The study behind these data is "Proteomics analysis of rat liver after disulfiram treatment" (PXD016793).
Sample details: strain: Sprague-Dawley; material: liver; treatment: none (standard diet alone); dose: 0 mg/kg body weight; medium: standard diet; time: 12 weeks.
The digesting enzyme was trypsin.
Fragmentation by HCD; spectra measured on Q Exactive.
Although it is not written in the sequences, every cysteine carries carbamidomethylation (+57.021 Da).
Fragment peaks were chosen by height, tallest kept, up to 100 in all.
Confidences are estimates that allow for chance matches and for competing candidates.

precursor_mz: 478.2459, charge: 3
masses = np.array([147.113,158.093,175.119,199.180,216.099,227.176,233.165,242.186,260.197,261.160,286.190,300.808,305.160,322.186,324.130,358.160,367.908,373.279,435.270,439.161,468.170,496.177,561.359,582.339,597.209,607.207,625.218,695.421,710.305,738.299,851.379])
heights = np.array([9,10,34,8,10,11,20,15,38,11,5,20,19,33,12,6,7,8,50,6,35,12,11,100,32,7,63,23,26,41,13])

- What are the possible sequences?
  ADHGDEILFIFR (prob. 99%)

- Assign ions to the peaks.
  582.34 -> y4, 625.22 -> b6, 435.27 -> y3, 738.30 -> b7, 175.12 -> y1, 322.19 -> y2, 710.31 -> a7, 695.42 -> y5, 233.17 -> LF-28 internal, 305.16 -> y2-17, 851.38 -> b8, 324.13 -> b3, 496.18 -> b5, 227.18 -> IL internal, 261.16 -> LF internal, 158.09 -> y1-17, 199.18 -> IL-28 internal, 607.21 -> b6-18, 358.16 -> DEI internal

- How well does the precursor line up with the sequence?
  Computed m/z 478.2455, giving +0.8 ppm error.

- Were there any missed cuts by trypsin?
  Zero.

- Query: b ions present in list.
  b3, b5, b6, b7 and b8.

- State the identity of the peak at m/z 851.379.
  m/z 851.379 corresponds to b8, i.e. the first 8 residues (ADHGDEIL), charge 1+.